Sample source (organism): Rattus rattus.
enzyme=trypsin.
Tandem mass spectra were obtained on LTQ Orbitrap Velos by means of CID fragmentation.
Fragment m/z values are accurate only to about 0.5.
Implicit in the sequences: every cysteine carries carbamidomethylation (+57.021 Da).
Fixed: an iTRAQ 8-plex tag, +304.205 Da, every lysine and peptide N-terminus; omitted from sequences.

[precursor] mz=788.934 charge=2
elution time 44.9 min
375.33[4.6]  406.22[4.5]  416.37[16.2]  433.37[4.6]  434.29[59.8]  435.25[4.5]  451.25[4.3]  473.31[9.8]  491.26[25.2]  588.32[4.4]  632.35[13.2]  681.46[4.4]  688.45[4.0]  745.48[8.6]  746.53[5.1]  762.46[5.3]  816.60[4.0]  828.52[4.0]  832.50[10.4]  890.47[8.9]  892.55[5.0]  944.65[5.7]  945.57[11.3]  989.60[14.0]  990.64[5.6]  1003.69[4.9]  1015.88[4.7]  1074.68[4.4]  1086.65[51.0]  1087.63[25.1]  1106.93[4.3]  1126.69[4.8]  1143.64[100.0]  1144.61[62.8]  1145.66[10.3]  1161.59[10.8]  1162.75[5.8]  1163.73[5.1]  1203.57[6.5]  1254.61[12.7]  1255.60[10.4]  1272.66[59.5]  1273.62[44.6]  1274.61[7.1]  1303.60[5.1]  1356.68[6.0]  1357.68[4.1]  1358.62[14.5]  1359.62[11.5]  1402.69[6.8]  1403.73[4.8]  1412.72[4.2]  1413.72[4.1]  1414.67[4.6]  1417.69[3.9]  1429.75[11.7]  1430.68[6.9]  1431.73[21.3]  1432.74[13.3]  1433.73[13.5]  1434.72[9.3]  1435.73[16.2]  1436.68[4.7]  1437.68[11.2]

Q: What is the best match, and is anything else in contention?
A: EGPPFISEAAVR
Reliability: very high, 99%

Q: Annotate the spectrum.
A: 406.22 a1, 416.37 y4, 434.29 b1, 435.25 b1 iso1, 473.31 b2-H2O, 491.26 b2, 588.32 b3, 632.35 y6, 745.48 y7, 746.53 y7 iso1, 832.50 b5, 892.55 y8, 945.57 b6, 989.60 y9, 990.64 y9 iso1, 1086.65 y10, 1087.63 y10 iso1, 1126.69 y11-NH3, 1143.64 y11, 1144.61 y11 iso1, 1161.59 b8, 1162.75 b8 iso1, 1303.60 b10, 1402.69 b11, 1403.73 b11 iso1